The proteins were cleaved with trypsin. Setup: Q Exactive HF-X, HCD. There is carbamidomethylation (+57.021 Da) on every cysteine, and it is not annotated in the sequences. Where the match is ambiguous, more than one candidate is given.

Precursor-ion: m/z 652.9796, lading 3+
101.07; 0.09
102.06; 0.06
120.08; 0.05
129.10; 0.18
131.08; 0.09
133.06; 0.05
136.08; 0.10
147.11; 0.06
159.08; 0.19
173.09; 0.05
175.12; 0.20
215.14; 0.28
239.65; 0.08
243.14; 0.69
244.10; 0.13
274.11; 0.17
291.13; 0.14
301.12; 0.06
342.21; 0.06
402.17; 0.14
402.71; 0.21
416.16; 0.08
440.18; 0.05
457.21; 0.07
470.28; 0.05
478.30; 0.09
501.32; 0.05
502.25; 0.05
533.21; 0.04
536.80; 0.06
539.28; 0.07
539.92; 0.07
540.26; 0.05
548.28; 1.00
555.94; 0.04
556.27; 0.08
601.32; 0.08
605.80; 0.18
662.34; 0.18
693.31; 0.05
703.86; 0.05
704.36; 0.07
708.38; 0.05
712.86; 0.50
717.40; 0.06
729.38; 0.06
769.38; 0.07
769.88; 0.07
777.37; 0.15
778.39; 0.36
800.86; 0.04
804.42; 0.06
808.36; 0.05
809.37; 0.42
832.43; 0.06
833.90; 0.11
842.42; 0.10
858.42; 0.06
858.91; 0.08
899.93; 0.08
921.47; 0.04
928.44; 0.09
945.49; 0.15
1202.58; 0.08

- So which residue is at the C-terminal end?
  Arginine (R).

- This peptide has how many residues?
  18 residues in total.

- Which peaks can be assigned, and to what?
  y1+ 175.12
y3+ 478.30
y3++ 239.65
y7+ 804.42
y7++ 402.71
y10++ 548.28
y11++ 605.80
y12++ 662.34
y13++ 712.86
y14++ 778.39
y15++ 842.42
y16++ 899.93
y17++ 928.44
b2+ 159.08
b3+ 274.11
b4+ 402.17
b5+ 533.21
y10-H2O++ 539.28
y13-H2O++ 703.86
y13-NH3++ 704.36
y14-H2O++ 769.38
y15-NH3++ 833.90
a2+ 131.08
int(TL) 215.14
int(DQ) 244.10
int(GDQ) 301.12
imm(Q) 101.07
imm(F) 120.08
y14-H2O++ iso1 769.88

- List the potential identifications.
  TGDQMTLDGPHPGGDFRR
Confidence: 0.99
Could also be: nothing close

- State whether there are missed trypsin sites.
  No cut occurred after R17, so the count is 1.

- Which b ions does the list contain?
  b2, b3, b4 and b5.

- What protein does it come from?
  Glyceraldehyde-3-phosphate dehydrogenase (gap, A0A2R7ZY66, Carnobacterium divergens), residues 181 to 198; number of other genes with the same peptide: 1.

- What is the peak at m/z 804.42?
  m/z 804.42, ion y7+, the last 7 residues (PGGDFRR), charge 1+.